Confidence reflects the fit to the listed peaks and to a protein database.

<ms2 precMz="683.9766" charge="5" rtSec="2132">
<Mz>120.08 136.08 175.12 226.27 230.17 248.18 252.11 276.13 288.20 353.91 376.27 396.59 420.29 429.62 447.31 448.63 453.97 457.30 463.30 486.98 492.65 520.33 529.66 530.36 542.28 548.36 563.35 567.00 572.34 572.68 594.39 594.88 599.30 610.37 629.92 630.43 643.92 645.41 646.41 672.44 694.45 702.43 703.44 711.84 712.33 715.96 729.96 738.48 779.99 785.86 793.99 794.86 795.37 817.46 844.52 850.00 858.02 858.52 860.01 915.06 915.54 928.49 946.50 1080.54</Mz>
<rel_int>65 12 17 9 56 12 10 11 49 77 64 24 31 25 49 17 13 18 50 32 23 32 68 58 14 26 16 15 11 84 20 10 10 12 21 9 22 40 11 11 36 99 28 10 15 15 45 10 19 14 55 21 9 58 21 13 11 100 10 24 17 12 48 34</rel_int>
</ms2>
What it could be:
  [TMT6plex]-K[TMT6plex]K[TMT6plex]DQVTAQEIFQDNHEDGPTAK[TMT6plex] (prob. 0.99)
PTMs: a TMT 6/10/11-plex tag on the N-terminus, a TMT 6/10/11-plex tag on K1, a TMT 6/10/11-plex tag on K2 and a TMT 6/10/11-plex tag on K22 | Chemical formula: C138[13C]16H247N35[15N]4O47 | Calculated monoisotopic mass: 3414.8555 Da | Mass error: -2.6 ppm | Cleavages seen: 17 of 21 | Taxon: Homo sapiens | Neutral mass: 3414.847 Da | Stretches of unproven order: K1-D3, F11-D13
What each peak is:
F immonium	120.08
cleaved tag	230.17
internal NH	252.11
internal FQ	276.13
b3³⁺	353.91
y1	376.27
b4³⁺	396.59
b5³⁺	429.62
y2	447.31
b6³⁺	463.30
b7³⁺	486.98
b8³⁺	529.66
b3²⁺	530.36
y8²⁺	542.28
y3	548.36
b9³⁺	572.68
b4²⁺	594.39
y9²⁺	599.30
b10³⁺	610.37
b5²⁺	643.92
y4	645.41
b6²⁺	694.45
y5	702.43
y11-H2O²⁺	711.84
y11-NH3²⁺	712.33
b7²⁺	729.96
y12-NH3²⁺	785.86
b8²⁺	793.99
y6	817.46
b9-NH3²⁺	850.00
b9²⁺	858.52
b10²⁺	915.06
y7-H2O	928.49
y7	946.50

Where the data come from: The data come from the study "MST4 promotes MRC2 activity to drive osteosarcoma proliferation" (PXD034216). Source species: Homo sapiens. Proteolysis: trypsin. Spectra were recorded on Orbitrap Fusion using HCD fragmentation.